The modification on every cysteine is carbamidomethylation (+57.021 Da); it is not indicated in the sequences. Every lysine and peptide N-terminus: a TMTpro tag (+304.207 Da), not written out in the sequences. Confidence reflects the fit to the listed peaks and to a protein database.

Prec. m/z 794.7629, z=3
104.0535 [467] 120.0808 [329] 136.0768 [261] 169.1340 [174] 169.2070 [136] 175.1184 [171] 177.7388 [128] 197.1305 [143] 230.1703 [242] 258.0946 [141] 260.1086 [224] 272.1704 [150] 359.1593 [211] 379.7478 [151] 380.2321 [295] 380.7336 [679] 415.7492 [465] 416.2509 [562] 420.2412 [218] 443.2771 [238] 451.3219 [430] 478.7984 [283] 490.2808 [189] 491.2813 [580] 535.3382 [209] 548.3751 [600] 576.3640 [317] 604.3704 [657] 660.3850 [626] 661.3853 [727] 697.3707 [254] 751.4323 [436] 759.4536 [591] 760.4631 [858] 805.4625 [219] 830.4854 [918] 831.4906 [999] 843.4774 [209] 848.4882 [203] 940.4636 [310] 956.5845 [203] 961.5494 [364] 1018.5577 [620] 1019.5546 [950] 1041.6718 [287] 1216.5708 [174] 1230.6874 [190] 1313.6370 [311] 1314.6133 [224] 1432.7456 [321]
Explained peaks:
175.1184: y1
272.1704: y2
697.3707: y5
940.4636: y8
1216.5708: y10
1313.6370: y11
443.2771: b5++
956.5845: b6
478.7984: b6++
535.3382: b7++
843.4774: b13++
120.0808: immonium F
136.0768: immonium Y
Assignment: RDPIVALPFEAGDYYVPR [90%]
Mods: only the fixed ones; Formula: C105[13C]7H169N25[15N]2O30; Mass error: -1.5 ppm; Bond coverage: 8 of 17; Source protein: Protein BEX2 (Bex2, Q9WTZ8); Position in protein: 34-51; Observed mass: 2381.267 Da

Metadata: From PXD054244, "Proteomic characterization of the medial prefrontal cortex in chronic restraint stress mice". Origin (species): Mus musculus. Recorded for this sample: material: medial prefrontal cortex. Digestion was done with trypsin. Which instrument? Orbitrap Fusion Lumos.